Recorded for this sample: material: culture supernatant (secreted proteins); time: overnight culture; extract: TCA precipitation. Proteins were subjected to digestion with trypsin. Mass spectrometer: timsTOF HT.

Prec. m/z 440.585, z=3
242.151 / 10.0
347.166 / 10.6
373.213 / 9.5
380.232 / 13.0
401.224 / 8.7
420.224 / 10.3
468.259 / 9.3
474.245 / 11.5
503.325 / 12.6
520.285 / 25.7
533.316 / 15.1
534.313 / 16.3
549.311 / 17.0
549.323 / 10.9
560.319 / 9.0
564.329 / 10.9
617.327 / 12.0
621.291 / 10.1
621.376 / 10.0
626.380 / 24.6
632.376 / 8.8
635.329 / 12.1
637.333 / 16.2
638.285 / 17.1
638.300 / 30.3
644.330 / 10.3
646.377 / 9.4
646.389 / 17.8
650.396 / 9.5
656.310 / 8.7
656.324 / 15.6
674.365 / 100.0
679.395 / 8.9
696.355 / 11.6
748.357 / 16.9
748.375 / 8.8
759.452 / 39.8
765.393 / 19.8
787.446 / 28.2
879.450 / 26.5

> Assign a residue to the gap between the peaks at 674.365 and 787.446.
Delta = 113.081; match: leucine or isoleucine (L/I) (residue mass 113.084).

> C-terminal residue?
Residue: lysine (K).

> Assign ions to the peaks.
420.224  y3 +SWK
533.316  y4 +I
646.389  y5 +L
560.319  y9++
520.285  b4
674.365  b6 +PG
787.446  b7 +L
759.452  a7
474.245  RYPG internal

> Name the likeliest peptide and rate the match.
SIRYPGLISWK (99%)

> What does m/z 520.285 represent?
m/z 520.285 is assigned as b4, that is, the first 4 residues (SIRY), charge 1+.

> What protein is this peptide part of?
NAD-dependent epimerase/dehydratase family protein (D1631_09135, A0A3M7TG56), residues 170 to 180; the same sequence is also encoded elsewhere (other genes: 1).